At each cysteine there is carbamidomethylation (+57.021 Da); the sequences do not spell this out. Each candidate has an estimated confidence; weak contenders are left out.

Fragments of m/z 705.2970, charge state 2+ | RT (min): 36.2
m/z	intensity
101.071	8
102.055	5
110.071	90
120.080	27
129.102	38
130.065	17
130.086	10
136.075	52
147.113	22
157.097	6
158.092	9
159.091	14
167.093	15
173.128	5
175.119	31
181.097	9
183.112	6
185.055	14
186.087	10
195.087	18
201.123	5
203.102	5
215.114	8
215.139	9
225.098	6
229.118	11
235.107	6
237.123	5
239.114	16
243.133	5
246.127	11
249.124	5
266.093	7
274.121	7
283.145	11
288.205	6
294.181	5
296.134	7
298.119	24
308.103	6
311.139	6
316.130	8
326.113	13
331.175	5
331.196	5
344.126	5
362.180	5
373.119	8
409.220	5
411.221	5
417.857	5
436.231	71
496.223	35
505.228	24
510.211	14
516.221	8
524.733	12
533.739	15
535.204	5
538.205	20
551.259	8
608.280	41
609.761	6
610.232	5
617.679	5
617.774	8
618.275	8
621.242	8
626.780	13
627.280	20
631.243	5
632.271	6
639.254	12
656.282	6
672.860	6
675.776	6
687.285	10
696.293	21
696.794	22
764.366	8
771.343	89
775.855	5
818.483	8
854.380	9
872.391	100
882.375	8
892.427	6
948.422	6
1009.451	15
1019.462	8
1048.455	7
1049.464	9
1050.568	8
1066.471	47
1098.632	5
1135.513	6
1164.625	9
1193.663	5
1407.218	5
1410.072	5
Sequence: (ac)-DWGHTYGDGFGR
Est. probability: 0.85
PTMs: acetylation on the N-terminus
Calculated monoisotopic mass: 1408.5796 Da
Share of listed intensity explained: 64%
Bond coverage: 9 of 11
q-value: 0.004
Marked peaks: {"imm(H)": 110.07, "imm(F)": 120.08, "imm(Y)": 136.08, "y1-17": 158.09, "imm(W)": 159.09, "int. GH-28": 167.09, "y1": 175.12, "int. GH": 195.09, "y2-17": 215.11, "int. HT": 239.11, "int. GHT": 296.13, "a2": 316.13, "b2-18": 326.11, "b2": 344.13, "y3-17": 362.18, "y4": 436.23, "y9-18^2+": 496.22, "y9^2+": 505.23, "a4": 510.21, "y10-18^2+": 524.73, "y10^2+": 533.74, "b4": 538.21, "y5": 551.26, "y6": 608.28, "y11-18^2+": 617.77, "y11-18^2+ M+1": 618.28, "b5-18": 621.24, "y11^2+": 626.78, "b5": 639.25, "parent-18^2+": 696.29, "parent-18^2+ M+1": 696.79, "y7": 771.34, "y8-18": 854.38, "y8": 872.39, "y9": 1009.45, "y10-18": 1048.46, "y10": 1066.47}

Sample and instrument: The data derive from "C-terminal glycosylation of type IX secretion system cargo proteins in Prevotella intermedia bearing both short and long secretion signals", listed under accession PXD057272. Species of origin: Prevotella intermedia ATCC 25611 = DSM 20706. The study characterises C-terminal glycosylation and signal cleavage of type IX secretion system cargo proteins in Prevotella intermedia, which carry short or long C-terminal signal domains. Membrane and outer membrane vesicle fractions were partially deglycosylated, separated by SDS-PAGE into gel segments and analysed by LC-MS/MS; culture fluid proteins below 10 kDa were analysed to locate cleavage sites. Conditions of this sample: strain: ATCC 25611; medium: brain-heart infusion and tryptic soy broth with hemin, vitamin K and cysteine; time: 24 h growth. The peptides result from digestion with trypsin. Instrument used: Orbitrap Fusion Lumos.